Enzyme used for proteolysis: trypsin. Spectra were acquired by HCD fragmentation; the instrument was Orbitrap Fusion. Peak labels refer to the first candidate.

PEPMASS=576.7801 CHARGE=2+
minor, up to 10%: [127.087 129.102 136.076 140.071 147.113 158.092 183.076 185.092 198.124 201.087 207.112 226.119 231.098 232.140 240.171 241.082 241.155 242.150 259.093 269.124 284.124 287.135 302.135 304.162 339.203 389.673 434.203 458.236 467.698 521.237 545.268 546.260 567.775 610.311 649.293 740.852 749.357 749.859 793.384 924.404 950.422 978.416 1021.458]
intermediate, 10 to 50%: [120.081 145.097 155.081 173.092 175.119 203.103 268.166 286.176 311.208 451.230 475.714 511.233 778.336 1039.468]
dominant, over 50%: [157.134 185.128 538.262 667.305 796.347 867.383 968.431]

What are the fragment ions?
120.081,imm. F
145.097,int. AT-CO
155.081,int. AT-H2O
157.134,a2
158.092,y1-NH3
173.092,int. AT
175.119,y1
183.076,int. AE-H2O
185.128,b2
201.087,int. AE
231.098,int. EE-CO
241.082,int. EE-H2O
259.093,int. EE
268.166,b3-H2O
284.124,int. TAE-H2O
286.176,b3
287.135,y2-NH3
302.135,int. TAE
304.162,y2
339.203,b4-H2O
389.673,y6-H2O(2+)
451.230,y3
475.714,y8-H2O(2+)
511.233,y9-H2O(2+)
521.237,y4-NH3
538.262,y4
567.775,parent-H2O(2+)
649.293,y5-H2O
667.305,y5
778.336,y6-H2O
796.347,y6
867.383,y7
950.422,y8-H2O
968.431,y8
1021.458,y9-H2O
1039.468,y9

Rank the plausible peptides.
LATAEESFER (secure)

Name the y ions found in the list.
y1, y2, y3, y4, y5, y6, y7, y8 and y9.

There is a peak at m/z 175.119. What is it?
The ion observed at m/z 175.119 is y1. It represents the last residue (R), charge 1+.